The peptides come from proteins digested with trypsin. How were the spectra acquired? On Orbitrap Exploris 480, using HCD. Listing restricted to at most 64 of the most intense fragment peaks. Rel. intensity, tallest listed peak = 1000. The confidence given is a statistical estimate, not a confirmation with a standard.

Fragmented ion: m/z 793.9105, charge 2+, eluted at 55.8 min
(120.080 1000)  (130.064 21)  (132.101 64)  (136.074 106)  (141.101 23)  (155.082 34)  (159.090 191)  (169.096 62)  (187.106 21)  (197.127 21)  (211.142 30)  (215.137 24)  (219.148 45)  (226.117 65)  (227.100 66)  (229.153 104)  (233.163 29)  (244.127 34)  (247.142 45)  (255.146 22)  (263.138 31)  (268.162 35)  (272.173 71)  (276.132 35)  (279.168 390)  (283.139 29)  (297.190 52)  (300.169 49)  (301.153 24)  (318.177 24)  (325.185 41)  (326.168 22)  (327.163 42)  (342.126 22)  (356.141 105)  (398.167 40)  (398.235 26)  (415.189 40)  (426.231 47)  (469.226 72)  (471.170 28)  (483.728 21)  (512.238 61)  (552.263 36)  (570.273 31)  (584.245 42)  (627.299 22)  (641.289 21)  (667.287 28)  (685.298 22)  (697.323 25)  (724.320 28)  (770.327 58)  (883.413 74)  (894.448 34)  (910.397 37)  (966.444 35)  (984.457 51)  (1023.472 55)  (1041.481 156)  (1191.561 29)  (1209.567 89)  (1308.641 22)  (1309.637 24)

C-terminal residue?
Residue: leucine or isoleucine (L/I).

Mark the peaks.
132.101  y1 +L
279.168  y2 +F
300.169  b2 +WL
641.289  b5 +DPE
770.327  b6 +E
883.413  b7 +L
984.457  b8 +T
1041.481  b9 +G
1209.567  b11 +PA
1308.641  b12 +V
966.444  b8-H2O
1023.472  b9-H2O
1191.561  b11-H2O
272.173  a2
141.101  internal PA-CO
155.082  internal GP
169.096  internal PA
197.127  internal LT-H2O
215.137  internal LT
219.148  internal VF-CO
226.117  internal GPA
227.100  internal PE
247.142  internal VF
268.162  internal PAV
318.177  internal AVF
325.185  internal GPAV
326.168  internal LDP
327.163  internal TGPA
342.126  internal DPE
356.141  internal PEE
469.226  internal PEEL
471.170  internal DPEE
570.273  internal PEELT
120.080  F immonium
159.090  W immonium
1309.637  b12 isotope

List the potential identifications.
WLDPEELTGPAVFL
Est. probability: 0.99

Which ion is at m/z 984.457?
The peak at m/z 984.457 is the ion b8, which here means the first 8 residues (WLDPEELT), charge 1+.

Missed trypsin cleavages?
No missed cleavages.